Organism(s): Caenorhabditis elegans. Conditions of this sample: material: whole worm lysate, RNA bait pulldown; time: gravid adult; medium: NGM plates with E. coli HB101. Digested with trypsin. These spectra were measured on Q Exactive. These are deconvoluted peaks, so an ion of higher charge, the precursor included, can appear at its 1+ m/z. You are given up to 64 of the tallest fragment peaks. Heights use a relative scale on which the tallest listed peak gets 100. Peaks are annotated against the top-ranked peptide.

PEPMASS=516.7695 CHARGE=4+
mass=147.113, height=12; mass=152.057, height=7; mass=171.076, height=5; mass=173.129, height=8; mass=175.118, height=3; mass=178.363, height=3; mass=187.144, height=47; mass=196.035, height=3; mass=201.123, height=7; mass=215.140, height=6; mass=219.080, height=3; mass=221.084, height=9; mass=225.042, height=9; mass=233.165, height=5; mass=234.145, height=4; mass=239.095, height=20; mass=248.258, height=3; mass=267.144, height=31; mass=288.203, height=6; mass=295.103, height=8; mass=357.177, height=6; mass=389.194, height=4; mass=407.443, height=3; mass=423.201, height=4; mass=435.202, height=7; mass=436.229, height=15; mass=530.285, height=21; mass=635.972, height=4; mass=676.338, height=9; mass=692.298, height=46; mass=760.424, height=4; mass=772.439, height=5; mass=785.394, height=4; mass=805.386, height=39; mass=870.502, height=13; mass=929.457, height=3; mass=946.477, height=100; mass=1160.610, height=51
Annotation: y1 +K = 147.113, y2 +S = 234.145, y8 = 946.477, y9^2+ +I = 530.285, y10 +T = 1160.610, b3 +DIH[+57.0215] = 423.201, b6 +PGD = 692.298, b7 +L = 805.386, y7-H2O^2+ = 436.229, y8-NH3 = 929.457, a2 = 201.123, internal TI-CO = 187.144, internal TI = 215.140
Matches:
  DIH[+57.0215]PGDLVTIGEC[+57.0215]RPLSK (0.45)
  [+57.0215]-DIHPGDLVTIGEC[+57.0215]RPLSK (0.20)
  D[+57.0215]IHPGDLVTIGEC[+57.0215]RPLSK (0.05)
The site of the modification is ambiguous.